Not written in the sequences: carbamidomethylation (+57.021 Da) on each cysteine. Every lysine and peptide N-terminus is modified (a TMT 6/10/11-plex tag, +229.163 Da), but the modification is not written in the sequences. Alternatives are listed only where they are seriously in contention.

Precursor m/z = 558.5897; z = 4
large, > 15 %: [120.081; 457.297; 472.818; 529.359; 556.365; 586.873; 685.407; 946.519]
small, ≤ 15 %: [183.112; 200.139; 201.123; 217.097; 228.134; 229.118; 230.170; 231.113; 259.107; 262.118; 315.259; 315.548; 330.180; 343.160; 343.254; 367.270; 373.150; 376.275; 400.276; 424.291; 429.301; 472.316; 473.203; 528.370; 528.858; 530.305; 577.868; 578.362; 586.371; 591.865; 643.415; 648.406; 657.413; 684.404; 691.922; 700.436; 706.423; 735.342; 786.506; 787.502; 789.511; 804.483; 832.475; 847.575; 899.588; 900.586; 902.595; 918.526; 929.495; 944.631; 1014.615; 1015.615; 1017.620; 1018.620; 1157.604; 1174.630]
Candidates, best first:
1. LGGVEFNIDLPNKK (confident)
Formula: C94[13C]12H174N21[15N]3O27
Calculated mass: 2230.3294 Da
Matched intensity: 87%
Backbone bonds with an ion: 13 of 13
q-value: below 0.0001
Measured neutral mass: 2230.330 Da
Order not shown by the fragments: none
Peaks accounted for:
y1: 376.275
y2(2+): 367.270
y3: 847.575
y3(2+): 424.291
y4: 944.631
y4(2+): 472.818
y4(3+): 315.548
y5(2+): 529.359
y6(2+): 586.873
y7(2+): 643.415
y8(2+): 700.436
b1: 343.254
b2: 400.276
b3: 457.297
b4: 556.365
b5: 685.407
b6: 832.475
b7: 946.519
b9: 1174.630
y6-H2O(2+): 577.868
y6-NH3(2+): 578.362
y8-NH3(2+): 691.922
b7-NH3: 929.495
b9-NH3: 1157.604
a1: 315.259
a3: 429.301
a4: 528.370
a5: 657.413
a6: 804.483
a7: 918.526
int NI-CO: 200.139
int VE-CO: 201.123
int NI: 228.134
int VE: 229.118
int FN: 262.118
int NID: 343.160
Imm-F: 120.081
tag ion: 230.170

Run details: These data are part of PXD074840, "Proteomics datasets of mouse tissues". The sample material stems from Mus musculus. Sample conditions: strain: C57BL/6N; sex: male and female mixed in TMT set. Enzyme used for proteolysis: trypsin. These are HCD spectra acquired on Orbitrap Exploris 240.